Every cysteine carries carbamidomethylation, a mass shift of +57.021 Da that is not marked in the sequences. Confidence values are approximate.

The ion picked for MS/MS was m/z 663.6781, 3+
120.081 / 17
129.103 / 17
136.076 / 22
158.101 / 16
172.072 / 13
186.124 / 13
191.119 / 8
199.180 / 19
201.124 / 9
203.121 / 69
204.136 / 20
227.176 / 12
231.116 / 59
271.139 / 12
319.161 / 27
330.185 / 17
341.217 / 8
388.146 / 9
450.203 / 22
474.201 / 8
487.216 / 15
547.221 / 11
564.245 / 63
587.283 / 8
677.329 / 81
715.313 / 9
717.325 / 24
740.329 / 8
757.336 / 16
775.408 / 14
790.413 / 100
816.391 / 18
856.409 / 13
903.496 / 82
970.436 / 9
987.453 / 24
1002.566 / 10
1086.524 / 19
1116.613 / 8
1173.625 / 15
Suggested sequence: MVVTGDNVGNVILLNMDGK
ID confidence: 0.99
Mods: none
Formula: C84H145N23O28S2
Monoisotopic mass: 1988.0071 Da
Explained intensity: 85%
Bond coverage: 13 of 18
Species: Homo sapiens
Neutral mass: 1988.012 Da
Fragment annotation: {"y1-18": 129.103, "internal GN": 172.072, "y2-18": 186.124, "internal IL-28": 199.180, "internal VT": 201.124, "a2": 203.121, "y2": 204.136, "internal IL": 227.176, "b2": 231.116, "internal NVG": 271.139, "y3": 319.161, "b3": 330.185, "internal LLN": 341.217, "internal TGDN": 388.146, "y4": 450.203, "internal LNMD": 474.201, "y5-17": 547.221, "y5": 564.245, "y6": 677.329, "b7": 717.325, "y7": 790.413, "b8": 816.391, "y8": 903.496, "b10-17": 970.436, "b10": 987.453, "y9": 1002.566, "b11": 1086.524, "y10": 1116.613, "y11": 1173.625}

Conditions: The sample derives from Homo sapiens. The proteins were cleaved with trypsin. Peptide fragmentation: HCD.